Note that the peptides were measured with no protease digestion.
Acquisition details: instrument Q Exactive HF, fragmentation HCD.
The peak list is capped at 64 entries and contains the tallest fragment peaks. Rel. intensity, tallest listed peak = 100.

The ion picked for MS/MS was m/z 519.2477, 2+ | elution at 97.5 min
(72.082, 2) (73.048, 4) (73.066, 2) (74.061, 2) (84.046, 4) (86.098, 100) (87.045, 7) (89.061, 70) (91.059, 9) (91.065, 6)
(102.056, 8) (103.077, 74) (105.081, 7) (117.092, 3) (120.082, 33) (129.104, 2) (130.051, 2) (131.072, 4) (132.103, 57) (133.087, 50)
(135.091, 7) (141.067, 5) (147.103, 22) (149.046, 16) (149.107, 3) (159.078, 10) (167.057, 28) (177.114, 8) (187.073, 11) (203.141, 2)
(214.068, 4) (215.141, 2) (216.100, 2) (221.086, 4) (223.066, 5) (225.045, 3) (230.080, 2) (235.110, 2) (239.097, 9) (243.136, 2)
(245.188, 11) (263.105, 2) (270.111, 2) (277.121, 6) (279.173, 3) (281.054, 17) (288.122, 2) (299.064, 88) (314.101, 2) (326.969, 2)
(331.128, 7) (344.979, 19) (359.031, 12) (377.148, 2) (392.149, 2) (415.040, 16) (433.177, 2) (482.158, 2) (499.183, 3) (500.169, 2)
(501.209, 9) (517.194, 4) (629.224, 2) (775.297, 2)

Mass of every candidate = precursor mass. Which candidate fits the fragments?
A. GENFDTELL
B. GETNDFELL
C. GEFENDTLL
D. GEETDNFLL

GETNDFELL, listed as B.

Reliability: 99%
Assignments: Imm-T (74.061); Imm-E-H2O (84.046); Imm-L/I (86.098); Imm-E (102.056); Imm-F (120.082); y1 (132.103); a2 (159.078); b2 (187.073); y2 (245.188); b3-H2O (270.111); b3 (288.122); int(TND) (331.128); int(NDF) (377.148); int(DFE) (392.149); b5-H2O (499.183); b5-NH3 (500.169); b5 (517.194); b7-H2O (775.297)